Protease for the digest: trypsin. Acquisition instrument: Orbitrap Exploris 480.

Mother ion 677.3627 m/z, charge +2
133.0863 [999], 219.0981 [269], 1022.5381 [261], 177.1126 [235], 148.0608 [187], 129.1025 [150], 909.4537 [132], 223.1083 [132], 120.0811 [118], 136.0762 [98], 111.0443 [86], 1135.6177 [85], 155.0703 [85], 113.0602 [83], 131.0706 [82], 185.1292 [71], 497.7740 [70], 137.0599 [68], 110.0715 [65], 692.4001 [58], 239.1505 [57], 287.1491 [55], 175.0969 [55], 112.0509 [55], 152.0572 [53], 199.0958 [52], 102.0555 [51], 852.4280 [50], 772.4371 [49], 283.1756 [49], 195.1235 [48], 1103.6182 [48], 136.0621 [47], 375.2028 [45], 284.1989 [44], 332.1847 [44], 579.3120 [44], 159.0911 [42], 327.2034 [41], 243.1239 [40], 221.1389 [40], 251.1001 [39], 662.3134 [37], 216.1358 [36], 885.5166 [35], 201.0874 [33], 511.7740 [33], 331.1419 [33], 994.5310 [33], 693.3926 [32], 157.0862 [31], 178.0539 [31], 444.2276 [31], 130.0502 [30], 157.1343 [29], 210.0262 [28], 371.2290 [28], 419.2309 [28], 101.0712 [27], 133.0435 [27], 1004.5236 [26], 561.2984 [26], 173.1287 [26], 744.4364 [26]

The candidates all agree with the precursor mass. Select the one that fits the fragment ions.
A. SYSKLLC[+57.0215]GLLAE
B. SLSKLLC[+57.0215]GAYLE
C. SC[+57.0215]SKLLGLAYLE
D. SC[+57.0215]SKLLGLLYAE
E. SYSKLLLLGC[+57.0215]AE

The answer is SYSKLLC[+57.0215]GLLAE, option A. Counting the matched b and y ions gives 13 for A, 1 for B, 1 for C, 3 for D and 8 for E.

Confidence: 99%
Ion assignments: 102.06 -> imm(E) | 130.05 -> y1-H2O | 133.04 -> imm(C(cam)) | 136.08 -> imm(Y) | 148.06 -> y1 | 201.09 -> y2-H2O | 219.10 -> y2 | 223.11 -> a2 | 251.10 -> b2 | 284.20 -> internal GLL | 331.14 -> internal LC[+57.0215]G | 332.18 -> y3 | 444.23 -> internal LLC[+57.0215]G | 511.77 -> b9²⁺ | 561.30 -> b5-H2O | 579.31 -> b5 | 662.31 -> y6 | 692.40 -> b6 | 852.43 -> b7 | 909.45 -> b8 | 1004.52 -> b9-H2O | 1022.54 -> b9 | 1103.62 -> y10 | 1135.62 -> b10